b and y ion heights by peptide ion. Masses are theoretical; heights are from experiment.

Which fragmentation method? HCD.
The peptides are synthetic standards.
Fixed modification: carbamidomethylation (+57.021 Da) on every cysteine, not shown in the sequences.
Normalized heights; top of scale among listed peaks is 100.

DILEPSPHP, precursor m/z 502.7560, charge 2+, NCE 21
(116.071,3) [y1]
(229.118,41) [b2]
(267.637,4) [y5^2+]
(342.202,29) [b3]
(350.182,3) [y3]
(388.701,15) [y7^2+]
(437.214,2) [y4]
(445.243,2) [y8^2+]
(471.245,31) [b4]
(534.267,100) [y5]
(663.310,25) [y6]
(776.394,51) [y7]

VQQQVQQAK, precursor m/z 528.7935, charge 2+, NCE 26
(147.113,16) [y1]
(218.150,8) [y2]
(228.134,68) [b2]
(346.208,11) [y3]
(356.193,10) [b3]
(415.230,11) [y7^2+]
(474.267,17) [y4]
(479.259,29) [y8^2+]
(573.336,12) [y5]
(701.394,19) [y6]
(829.453,100) [y7]
(910.474,8) [b8]

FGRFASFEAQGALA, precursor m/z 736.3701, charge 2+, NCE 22
(203.139,23) [y2]
(274.176,2) [y3]
(331.198,8) [y4]
(361.198,1) [b3]
(459.256,6) [y5]
(471.727,1) [b8^2+]
(507.246,2) [b9^2+]
(530.293,6) [y6]
(571.275,13) [b10^2+]
(579.304,5) [b5]
(599.786,39) [b11^2+]
(635.304,100) [b12^2+]
(659.336,2) [y7]
(666.336,4) [b6]
(691.846,49) [b13^2+]
(806.404,1) [y8]
(813.404,4) [b7]
(893.436,1) [y9]
(942.447,9) [b8]
(1013.484,9) [b9]
(1141.542,13) [b10]
(1198.564,3) [b11]
(1269.601,22) [b12]

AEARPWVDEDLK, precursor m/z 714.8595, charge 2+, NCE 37
(147.113,55) [y1]
(201.087,12) [b2]
(260.197,42) [y2]
(272.124,3) [b3]
(375.224,6) [y3]
(428.225,22) [b4]
(463.230,3) [b8^2+]
(504.266,5) [y4]
(527.751,1) [b9^2+]
(585.265,1) [b10^2+]
(614.820,6) [y10^2+]
(619.293,4) [y5]
(679.341,1) [y11^2+]
(711.357,11) [b6]
(718.362,3) [y6]
(810.426,11) [b7]
(904.441,1) [y7]
(925.453,40) [b8]
(1001.494,6) [y8]
(1054.495,10) [b9]
(1169.522,100) [b10]
(1282.606,5) [b11]

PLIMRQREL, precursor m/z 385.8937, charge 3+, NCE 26
(132.102,2) [y1]
(211.144,4) [b2]
(416.727,15) [y6^2+]
(473.269,74) [y7^2+]
(529.811,100) [y8^2+]
(545.304,2) [y4]